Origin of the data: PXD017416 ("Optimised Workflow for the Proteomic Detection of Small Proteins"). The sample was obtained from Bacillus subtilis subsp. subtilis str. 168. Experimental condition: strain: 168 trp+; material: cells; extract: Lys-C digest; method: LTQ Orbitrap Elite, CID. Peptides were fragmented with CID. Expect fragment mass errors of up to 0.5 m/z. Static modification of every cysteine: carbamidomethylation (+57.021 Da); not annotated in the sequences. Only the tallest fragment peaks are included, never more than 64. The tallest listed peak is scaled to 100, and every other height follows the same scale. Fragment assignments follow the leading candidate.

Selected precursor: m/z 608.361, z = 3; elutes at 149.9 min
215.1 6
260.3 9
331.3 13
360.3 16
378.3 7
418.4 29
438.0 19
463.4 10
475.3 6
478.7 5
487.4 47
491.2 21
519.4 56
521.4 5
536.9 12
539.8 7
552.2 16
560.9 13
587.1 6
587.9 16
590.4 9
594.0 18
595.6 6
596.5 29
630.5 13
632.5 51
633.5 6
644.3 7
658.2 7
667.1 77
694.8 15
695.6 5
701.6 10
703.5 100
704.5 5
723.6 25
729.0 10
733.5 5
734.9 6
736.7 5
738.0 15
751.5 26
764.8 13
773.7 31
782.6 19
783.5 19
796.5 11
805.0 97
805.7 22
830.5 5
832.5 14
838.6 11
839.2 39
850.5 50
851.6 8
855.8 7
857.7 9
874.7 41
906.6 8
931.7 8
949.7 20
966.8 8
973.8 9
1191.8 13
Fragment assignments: 703.5 -> y7 | 805.0 -> y14²⁺ | 667.1 -> y12²⁺ | 519.4 -> y5 | 632.5 -> y6 | 850.5 -> b7 | 487.4 -> y9²⁺ | 874.7 -> y8 | 839.2 -> b15²⁺ | 773.7 -> b14-H2O²⁺ | 596.5 -> b10²⁺ | 418.4 -> y4 | 751.5 -> b6 | 723.6 -> y13²⁺ | 491.2 -> b4 | 949.7 -> b8 | 438.0 -> y8²⁺ | 782.6 -> b14²⁺ | 360.3 -> b3-H2O | 738.0 -> b13-H2O²⁺ | 832.5 -> b7-H2O | 1191.8 -> b10 | 331.3 -> y3 | 560.9 -> b9²⁺ | 536.9 -> y10²⁺ | 463.4 -> a4 | 973.8 -> y9 | 260.3 -> y2 | 931.7 -> b8-H2O | 851.6 -> b7 M+1 | 378.3 -> b3 | 855.8 -> y15²⁺ | 215.1 -> b2 | 633.5 -> y6 M+1 | 475.3 -> b8²⁺ | 733.5 -> b6-H2O | 704.5 -> y7 M+1
Assignment: LTYLPYVVK(+43.01)ALTSALK
Confidence: probable
Molecular formula: C87H143N19O23; Calculated mass: 1822.0604 Da; Explained intensity: 78%; Backbone bonds with an ion: 14 of 15; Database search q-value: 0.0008; From protein: Dihydrolipoyllysine-residue acetyltransferase component of pyruvate dehydrogenase complex (pdhC, P21883); Residues: 267-282; Protein's organism: Bacillus subtilis; Observed mass: 1822.061 Da